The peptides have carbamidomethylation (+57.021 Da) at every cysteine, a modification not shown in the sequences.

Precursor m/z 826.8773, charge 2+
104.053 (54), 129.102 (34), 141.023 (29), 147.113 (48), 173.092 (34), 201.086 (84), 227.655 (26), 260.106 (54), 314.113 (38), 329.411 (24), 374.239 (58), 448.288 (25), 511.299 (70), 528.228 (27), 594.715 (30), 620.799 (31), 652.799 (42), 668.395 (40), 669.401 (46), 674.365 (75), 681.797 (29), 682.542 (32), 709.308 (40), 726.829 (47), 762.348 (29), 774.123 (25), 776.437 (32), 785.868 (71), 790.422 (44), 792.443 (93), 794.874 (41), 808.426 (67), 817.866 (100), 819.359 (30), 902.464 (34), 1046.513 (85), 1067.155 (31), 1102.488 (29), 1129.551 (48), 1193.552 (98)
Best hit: EAMQM[Oxidation]GSEVYHNLK (confidence 99%)
Error: +4.0 ppm | Backbone bonds with an ion: 9 of 13 | Measured neutral mass: 1651.740 Da
Peaks accounted for: 104.053: Imm-M, 129.102: y1-H2O, 147.113: y1, 173.092: a2, 201.086: b2, 260.106: int MQ, 314.113: b3-H2O, 374.239: y3, 511.299: y4, 652.799: y11-NH3(2+), 674.365: y5, 726.829: y12(2+), 762.348: y13(2+), 794.874: precursor-CH4SO(2+), 817.866: precursor-H2O(2+), 902.464: y7, 1046.513: y9, 1129.551: y10-CH4SO, 1193.552: y10

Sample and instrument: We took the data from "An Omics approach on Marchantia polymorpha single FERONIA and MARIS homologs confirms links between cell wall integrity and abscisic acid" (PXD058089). The sample was prepared from Marchantia polymorpha. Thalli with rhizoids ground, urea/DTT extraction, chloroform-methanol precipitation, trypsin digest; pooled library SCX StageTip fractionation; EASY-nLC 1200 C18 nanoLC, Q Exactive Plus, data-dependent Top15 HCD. The sample: run type: fraction series; material: thallus with rhizoids; pooled conditions: Tak-1, Tak-2, Mpfer-1, Mpmri-1; extract: strong cation exchange fractionation; fraction: SCX fraction 8. Enzyme: trypsin. Run on Q Exactive Plus, fragmented with HCD.